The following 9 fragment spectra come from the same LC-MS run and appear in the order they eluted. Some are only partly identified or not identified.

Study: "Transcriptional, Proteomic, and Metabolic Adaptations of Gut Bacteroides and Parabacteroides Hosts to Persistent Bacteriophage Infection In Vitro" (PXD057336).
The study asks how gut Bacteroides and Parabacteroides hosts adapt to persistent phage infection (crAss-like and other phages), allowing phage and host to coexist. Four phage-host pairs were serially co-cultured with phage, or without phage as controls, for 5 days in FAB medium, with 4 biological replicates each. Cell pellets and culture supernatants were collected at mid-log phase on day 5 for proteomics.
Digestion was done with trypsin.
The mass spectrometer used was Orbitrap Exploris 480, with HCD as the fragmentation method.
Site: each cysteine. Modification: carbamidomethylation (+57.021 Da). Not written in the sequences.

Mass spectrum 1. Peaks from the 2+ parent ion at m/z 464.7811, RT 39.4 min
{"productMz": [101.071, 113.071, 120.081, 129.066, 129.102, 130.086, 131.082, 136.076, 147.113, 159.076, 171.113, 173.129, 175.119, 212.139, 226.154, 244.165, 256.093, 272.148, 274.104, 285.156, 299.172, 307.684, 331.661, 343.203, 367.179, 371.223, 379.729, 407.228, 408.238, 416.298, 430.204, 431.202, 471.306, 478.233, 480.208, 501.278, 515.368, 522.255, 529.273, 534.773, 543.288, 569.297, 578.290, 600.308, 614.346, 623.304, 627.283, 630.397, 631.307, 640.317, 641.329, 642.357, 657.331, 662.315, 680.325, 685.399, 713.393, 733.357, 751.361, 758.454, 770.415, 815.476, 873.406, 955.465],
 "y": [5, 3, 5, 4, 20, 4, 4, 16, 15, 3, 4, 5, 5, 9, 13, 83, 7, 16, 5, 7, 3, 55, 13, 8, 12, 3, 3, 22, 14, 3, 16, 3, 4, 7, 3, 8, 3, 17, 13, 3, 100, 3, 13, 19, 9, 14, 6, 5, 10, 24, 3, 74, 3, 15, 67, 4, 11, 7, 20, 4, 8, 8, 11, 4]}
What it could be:
1) LGQDVLKR - fairly high
Molecular formula: C40H73N13O12 | Measured neutral mass: 927.548 Da
Peaks accounted for: 101.071: immonium Q, 171.113: b2, 175.119: y1, 299.172: b3, 379.729: y6^2+, 408.238: y7^2+, 416.298: y3, 515.368: y4, 630.397: y5, 758.454: y6, 815.476: y7
Probably mixed in: ITRGDVAGTDYPK [z=3] - 147.113: y1, 244.165: y2, 407.228: y3, 522.255: y4, 543.288: b5, 623.304: y5, 642.357: b6, 680.325: y6, 713.393: b7, 751.361: y7, 770.415: b8

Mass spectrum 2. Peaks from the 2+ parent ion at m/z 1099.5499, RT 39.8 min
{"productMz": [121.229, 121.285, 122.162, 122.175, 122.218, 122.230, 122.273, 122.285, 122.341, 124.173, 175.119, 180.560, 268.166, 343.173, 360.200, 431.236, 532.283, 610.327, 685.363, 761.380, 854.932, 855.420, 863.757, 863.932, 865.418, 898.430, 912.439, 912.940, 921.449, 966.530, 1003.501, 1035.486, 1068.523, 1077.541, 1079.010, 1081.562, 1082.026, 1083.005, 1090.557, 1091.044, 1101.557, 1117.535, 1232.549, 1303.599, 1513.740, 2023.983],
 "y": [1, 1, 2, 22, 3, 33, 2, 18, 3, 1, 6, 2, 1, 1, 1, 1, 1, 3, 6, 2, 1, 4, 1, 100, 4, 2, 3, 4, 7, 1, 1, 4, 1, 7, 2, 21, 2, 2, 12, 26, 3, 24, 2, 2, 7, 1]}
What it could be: no reliable match
Measured neutral mass: 2197.085 Da

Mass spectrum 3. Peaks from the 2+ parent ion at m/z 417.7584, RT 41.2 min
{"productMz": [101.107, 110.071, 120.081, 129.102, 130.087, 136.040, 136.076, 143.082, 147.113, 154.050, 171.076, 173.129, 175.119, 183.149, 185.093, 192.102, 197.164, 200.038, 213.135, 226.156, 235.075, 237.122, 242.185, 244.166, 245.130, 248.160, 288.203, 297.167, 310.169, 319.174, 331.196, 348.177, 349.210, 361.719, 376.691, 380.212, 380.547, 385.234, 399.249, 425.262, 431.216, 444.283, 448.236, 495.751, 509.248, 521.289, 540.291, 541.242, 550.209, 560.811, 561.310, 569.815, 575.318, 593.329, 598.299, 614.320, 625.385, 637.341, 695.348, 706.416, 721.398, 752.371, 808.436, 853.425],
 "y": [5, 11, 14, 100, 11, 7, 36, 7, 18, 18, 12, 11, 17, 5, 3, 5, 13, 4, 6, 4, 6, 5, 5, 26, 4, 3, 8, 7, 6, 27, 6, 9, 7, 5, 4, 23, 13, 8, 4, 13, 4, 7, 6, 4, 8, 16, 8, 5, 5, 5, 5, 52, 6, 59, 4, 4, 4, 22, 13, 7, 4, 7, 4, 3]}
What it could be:
1) KIPFTTK - low
2) KLPFTTK - very low
Measured neutral mass: 833.502 Da
Peaks accounted for for the first candidate: 101.107: a1, 120.081: immonium F, 129.102: y1-H2O, 130.087: y1-NH3, 147.113: y1, 242.185: b2, 248.160: y2, 297.167: y5^2+, 331.196: y3-H2O, 349.210: y3, 575.318: y5-H2O, 593.329: y5, 706.416: y6
Probably mixed in: SM[Oxidation]YTDPDHLR [z=3] - 175.119: y1, 235.075: b2, 288.203: y2, 425.262: y3, 540.291: y4, 637.341: y5, 752.371: y6

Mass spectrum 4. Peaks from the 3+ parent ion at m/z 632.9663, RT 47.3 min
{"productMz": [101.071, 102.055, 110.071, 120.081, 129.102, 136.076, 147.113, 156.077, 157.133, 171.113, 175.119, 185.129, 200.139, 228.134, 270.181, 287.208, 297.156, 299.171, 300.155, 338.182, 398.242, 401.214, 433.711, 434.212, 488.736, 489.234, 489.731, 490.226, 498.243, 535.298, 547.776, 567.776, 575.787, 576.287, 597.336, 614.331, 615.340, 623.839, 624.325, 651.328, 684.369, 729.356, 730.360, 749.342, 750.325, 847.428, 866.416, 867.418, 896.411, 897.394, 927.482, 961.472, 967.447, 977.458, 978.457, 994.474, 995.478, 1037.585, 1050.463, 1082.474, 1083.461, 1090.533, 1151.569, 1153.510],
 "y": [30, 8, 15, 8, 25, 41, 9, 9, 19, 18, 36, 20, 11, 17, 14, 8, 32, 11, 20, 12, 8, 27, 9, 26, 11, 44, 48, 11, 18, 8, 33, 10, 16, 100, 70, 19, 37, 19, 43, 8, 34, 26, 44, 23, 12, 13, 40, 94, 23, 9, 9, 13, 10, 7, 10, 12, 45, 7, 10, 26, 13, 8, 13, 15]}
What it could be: no reliable match
Measured neutral mass: 1895.877 Da
A peptide near this m/z would explain some peaks: IGVQHDYIYR [z=2] - 171.113: b2, 175.119: y1, 270.181: b3, 338.182: y2, 398.242: b4, 535.298: b5, 614.331: y4, 729.356: y5, 866.416: y6, 994.474: y7

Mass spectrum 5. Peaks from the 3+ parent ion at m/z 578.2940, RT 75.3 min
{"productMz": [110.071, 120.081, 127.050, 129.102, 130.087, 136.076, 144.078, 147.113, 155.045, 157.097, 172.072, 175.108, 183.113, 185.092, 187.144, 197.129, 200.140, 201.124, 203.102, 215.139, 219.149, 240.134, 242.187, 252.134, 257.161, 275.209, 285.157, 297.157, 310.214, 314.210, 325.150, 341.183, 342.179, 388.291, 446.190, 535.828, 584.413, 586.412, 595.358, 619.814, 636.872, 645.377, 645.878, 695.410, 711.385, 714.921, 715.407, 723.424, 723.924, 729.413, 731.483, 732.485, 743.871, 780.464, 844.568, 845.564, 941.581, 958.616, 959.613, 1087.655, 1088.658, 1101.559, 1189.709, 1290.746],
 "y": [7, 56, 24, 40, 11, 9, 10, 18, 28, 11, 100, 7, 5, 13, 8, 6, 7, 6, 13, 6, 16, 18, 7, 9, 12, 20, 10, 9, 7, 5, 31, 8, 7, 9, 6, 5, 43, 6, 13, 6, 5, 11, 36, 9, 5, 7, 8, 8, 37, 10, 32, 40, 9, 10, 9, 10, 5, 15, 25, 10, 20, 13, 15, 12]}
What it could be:
1) FVFTHPFEIEQPNK - medium
Measured neutral mass: 1731.860 Da
Peaks accounted for: 110.071: immonium H, 120.081: immonium F, 129.102: y1-H2O, 130.087: y1-NH3, 147.113: y1, 219.149: a2, 341.183: y3-NH3, 619.814: y10^2+, 743.871: y12^2+, 1101.559: y9
Probably mixed in: GNIGVTTENIFPVIKK [z=3] - 172.072: b2, 275.209: y2, 285.157: b3, 342.179: b4, 388.291: y3, 584.413: y5, 731.483: y6, 844.568: y7, 1087.655: y9

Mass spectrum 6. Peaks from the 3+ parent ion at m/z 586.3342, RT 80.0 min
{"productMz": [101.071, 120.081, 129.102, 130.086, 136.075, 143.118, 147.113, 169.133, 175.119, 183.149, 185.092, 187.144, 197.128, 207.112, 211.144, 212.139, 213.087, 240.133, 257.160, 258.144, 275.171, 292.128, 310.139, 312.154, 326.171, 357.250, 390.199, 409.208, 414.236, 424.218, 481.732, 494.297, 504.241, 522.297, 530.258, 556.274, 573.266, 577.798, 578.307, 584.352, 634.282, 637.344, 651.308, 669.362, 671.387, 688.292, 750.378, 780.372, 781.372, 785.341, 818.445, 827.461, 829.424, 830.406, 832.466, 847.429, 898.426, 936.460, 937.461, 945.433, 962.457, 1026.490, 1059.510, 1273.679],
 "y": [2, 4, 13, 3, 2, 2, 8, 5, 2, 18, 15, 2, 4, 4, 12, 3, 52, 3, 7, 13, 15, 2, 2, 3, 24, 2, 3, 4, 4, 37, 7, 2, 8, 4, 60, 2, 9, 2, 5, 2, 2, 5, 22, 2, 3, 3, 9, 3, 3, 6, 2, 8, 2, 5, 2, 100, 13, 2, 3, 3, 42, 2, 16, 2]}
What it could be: unassigned
Measured neutral mass: 1755.981 Da

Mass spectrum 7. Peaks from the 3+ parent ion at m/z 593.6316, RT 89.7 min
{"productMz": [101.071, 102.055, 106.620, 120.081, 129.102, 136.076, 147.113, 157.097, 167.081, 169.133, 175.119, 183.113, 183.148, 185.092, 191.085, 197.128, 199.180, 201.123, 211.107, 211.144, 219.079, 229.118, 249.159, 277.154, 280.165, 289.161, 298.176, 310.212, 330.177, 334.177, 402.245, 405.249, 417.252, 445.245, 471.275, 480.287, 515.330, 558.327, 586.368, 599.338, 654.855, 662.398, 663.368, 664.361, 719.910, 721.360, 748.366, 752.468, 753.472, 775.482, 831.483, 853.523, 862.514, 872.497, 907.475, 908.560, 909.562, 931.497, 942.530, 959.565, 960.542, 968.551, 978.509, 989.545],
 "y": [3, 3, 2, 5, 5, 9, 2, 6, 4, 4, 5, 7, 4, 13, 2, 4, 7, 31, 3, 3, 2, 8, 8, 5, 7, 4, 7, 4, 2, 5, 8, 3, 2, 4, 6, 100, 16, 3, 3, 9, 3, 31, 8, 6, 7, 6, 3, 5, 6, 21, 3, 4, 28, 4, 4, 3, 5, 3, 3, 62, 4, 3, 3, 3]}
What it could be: none found
Measured neutral mass: 1777.873 Da
A peptide near this m/z would explain some peaks: EVPSLFLINR [z=2] - 175.119: y1, 229.118: b2, 289.161: y2, 402.245: y3, 515.330: y4, 662.398: y5, 775.482: y6, 862.514: y7, 959.565: y8

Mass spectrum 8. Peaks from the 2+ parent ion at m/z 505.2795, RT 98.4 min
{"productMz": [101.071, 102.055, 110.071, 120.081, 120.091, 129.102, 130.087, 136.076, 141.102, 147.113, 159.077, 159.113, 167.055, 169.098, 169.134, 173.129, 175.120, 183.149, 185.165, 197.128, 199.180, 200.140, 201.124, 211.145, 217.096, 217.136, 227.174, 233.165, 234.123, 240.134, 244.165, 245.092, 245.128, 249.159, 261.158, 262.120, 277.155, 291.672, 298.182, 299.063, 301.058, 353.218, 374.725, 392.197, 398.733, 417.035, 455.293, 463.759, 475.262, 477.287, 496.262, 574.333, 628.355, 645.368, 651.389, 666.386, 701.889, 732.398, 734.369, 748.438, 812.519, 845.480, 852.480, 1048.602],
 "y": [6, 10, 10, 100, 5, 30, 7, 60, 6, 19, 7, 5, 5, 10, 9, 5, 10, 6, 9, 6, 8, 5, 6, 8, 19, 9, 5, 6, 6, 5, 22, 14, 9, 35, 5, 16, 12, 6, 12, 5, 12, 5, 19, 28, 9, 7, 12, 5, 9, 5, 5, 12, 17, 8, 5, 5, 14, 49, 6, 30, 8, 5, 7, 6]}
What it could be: no peptide assigned
Measured neutral mass: 1008.544 Da
A peptide near this m/z would explain some peaks: YLSAVVNSR [z=2] - 175.120: y1, 277.155: b2, 475.262: y4, 574.333: y5, 645.368: y6, 732.398: y7, 845.480: y8

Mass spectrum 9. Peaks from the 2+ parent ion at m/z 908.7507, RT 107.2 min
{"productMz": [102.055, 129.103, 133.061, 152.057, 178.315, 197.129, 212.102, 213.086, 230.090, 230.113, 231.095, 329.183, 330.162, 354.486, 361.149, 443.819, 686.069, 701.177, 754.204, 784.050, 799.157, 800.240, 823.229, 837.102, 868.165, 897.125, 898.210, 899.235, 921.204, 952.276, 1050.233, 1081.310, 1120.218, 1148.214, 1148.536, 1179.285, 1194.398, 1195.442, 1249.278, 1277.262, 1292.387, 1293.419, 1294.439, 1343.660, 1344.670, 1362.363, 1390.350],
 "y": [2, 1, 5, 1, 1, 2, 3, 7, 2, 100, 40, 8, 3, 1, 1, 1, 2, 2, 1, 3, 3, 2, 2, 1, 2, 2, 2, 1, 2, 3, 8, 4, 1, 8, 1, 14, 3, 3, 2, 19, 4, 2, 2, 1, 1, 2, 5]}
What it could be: unidentified
Measured neutral mass: 1815.487 Da